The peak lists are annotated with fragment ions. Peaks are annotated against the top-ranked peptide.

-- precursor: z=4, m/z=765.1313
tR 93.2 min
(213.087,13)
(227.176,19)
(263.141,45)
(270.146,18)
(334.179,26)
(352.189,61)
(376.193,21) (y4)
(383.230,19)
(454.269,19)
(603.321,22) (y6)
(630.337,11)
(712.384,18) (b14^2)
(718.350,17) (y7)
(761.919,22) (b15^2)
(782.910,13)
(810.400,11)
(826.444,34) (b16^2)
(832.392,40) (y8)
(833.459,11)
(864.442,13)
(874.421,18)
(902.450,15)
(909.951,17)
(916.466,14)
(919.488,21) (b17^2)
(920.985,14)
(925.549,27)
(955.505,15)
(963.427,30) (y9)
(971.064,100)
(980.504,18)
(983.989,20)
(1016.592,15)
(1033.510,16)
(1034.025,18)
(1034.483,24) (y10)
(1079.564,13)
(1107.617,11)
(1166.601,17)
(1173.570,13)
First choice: TAGISLPLHHPAEVVEWWAMNDNLSGGR - 0.90
Modifications: none | Elemental formula: C136H205N39O40S | Theoretical neutral mass: 3056.4927 Da | Precursor mass error: +1.1 ppm | Matched intensity: 28% | From protein: Luciferase-like monooxygenase family protein (MXAN_3937, Q1D5F6) | Protein positions: 92-119 | Observed mass: 3056.496 Da

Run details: The sample comes from Myxococcus xanthus DK 1622. Cleaved with trypsin. Run on Q Exactive.